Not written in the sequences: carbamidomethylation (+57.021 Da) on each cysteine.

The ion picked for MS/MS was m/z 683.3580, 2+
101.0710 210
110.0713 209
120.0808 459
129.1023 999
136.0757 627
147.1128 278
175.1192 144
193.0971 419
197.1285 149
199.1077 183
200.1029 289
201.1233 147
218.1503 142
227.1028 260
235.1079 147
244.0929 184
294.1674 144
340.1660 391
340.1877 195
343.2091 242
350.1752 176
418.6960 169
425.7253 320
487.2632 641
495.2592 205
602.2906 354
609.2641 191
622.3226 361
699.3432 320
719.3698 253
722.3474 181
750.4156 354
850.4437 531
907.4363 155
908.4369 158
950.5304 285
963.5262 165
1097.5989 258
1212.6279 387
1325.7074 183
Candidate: unknown

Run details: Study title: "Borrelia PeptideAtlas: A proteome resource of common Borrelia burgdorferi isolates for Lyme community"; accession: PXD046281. Taxon: Borreliella burgdorferi. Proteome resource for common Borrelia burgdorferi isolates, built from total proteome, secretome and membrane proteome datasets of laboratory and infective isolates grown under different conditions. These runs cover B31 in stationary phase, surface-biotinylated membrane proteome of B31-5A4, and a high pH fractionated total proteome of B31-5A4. Experimental condition: run type: fraction series; strain: B31-5A4; extract: total proteome, high pH reversed-phase fractionation; fraction: fraction 4.